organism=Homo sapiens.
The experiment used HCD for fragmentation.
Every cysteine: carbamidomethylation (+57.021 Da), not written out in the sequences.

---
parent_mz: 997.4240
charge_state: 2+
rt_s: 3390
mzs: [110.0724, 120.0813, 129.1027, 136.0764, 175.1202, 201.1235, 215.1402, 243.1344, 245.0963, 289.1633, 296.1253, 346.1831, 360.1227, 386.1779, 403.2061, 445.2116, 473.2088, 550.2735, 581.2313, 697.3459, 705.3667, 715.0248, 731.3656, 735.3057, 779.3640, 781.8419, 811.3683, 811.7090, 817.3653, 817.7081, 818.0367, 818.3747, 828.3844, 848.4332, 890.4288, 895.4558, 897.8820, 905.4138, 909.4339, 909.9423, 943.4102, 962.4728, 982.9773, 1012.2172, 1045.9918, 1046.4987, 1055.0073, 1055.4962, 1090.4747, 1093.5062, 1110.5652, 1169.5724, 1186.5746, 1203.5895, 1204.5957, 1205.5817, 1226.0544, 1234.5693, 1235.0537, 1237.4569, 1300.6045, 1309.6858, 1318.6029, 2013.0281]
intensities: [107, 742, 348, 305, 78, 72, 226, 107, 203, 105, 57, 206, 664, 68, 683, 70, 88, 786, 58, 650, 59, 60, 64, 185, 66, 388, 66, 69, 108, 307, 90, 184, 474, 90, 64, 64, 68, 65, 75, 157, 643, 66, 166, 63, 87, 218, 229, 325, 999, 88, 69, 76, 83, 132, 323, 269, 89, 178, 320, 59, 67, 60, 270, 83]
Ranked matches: {"[Acetyl]-GGFGSPMDIFDMFFGGGGR": "90%"}
Modifications: acetylation on the N-terminus
Chemical formula: C90H124N22O26S2
Calculated monoisotopic mass: 1992.8499 Da
Matched intensity: 44%
Cleavages seen: 11 of 18
Species: Homo sapiens
Order not shown by the fragments: G1-G4, S5-M7, D8-I9
Annotated peaks:
m/z 120.0813: imm(F)
m/z 175.1202: y1
m/z 289.1633: y3
m/z 346.1831: y4
m/z 386.1779: y5-NH3
m/z 403.2061: y5
m/z 550.2735: y6
m/z 697.3459: y7
m/z 811.3683: y8-NH3
m/z 817.3653: y15^2+
m/z 828.3844: y8
m/z 943.4102: y9
m/z 1090.4747: y10
m/z 1318.6029: y12